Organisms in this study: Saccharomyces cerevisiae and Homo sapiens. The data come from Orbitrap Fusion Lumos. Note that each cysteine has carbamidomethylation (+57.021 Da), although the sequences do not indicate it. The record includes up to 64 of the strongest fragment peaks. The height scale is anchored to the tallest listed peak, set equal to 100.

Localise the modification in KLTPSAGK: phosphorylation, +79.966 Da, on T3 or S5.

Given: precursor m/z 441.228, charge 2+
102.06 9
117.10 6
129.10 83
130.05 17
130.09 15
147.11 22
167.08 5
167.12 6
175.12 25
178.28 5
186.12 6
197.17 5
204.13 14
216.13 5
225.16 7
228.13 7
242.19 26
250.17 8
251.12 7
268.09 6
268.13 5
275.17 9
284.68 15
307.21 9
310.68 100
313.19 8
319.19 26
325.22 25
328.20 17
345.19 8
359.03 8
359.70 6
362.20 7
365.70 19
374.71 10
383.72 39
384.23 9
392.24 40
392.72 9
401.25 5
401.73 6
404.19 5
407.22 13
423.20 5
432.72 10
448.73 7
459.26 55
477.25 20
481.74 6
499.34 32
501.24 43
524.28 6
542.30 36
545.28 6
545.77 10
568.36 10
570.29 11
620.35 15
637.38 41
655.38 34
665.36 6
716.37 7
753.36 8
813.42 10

Modification site T3, peptide KLT[Phospho]PSAGK. When tested against y4 at 362.20, b3 at 423.20 and y5 at 459.26, the placement at T3 holds and the placement at S5 does not.

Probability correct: 0.99
Labelled peaks:
y1-H2O: 129.10
y1-NH3: 130.09
y1: 147.11
y2-H2O: 186.12
y2: 204.13
b2-NH3: 225.16
b2: 242.19
y3: 275.17
b3-H3PO4: 325.22
y4: 362.20
precursor-H3PO4^2+: 392.24
b3: 423.20
precursor-NH3^2+: 432.72
y5: 459.26
y6-H3PO4: 542.30
y7-H3PO4: 655.38
y7: 753.36